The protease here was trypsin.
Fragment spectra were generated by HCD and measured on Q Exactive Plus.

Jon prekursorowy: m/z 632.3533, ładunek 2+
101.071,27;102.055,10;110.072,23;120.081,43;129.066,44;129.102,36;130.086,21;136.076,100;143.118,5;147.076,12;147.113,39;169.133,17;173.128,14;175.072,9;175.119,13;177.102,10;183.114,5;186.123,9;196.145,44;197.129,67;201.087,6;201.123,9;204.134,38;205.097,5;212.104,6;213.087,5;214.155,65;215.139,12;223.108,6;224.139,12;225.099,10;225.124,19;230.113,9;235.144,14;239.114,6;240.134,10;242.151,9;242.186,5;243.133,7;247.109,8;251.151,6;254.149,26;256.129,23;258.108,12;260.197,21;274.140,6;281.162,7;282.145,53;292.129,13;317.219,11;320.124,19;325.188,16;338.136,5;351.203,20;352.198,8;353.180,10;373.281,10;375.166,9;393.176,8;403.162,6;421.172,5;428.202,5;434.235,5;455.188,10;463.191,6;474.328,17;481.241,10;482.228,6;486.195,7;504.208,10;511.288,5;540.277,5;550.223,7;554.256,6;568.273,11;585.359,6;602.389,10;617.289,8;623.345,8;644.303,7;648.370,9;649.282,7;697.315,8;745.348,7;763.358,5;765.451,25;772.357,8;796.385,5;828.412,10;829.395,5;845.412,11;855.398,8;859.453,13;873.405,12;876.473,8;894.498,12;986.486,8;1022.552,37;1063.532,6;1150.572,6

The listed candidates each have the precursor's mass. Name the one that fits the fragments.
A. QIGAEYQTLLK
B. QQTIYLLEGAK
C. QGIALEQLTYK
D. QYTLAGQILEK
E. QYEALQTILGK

A. b and y ions matched in the spectrum: 9 for A, 1 for B, 2 for C, 3 for D and 5 for E.

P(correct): 0.99
Ion assignments: y1 = 147.11; y2 = 260.20; y3 = 373.28; y4 = 474.33; y5 = 602.39; y6 = 765.45; y7 = 894.50; y9 = 1022.55; b2 = 242.15; y1-H2O = 129.10; y1-NH3 = 130.09; y2-H2O = 242.19; y5-NH3 = 585.36; b2-H2O = 224.14; b2-NH3 = 225.12; b3-H2O = 281.16; b3-NH3 = 282.15; b4-H2O = 352.20; b4-NH3 = 353.18; b5-H2O = 481.24; b5-NH3 = 482.23; b6-H2O = 644.30; b7-H2O = 772.36; b8-H2O = 873.41; b9-H2O = 986.49; a1 = 101.07; a2 = 214.16; precursor-H2O++ = 623.35; internal GAE = 258.11; internal YQT-H2O = 375.17; internal YQT = 393.18; internal EYQ-H2O = 403.16; internal EYQ = 421.17; E immonium = 102.06; Y immonium = 136.08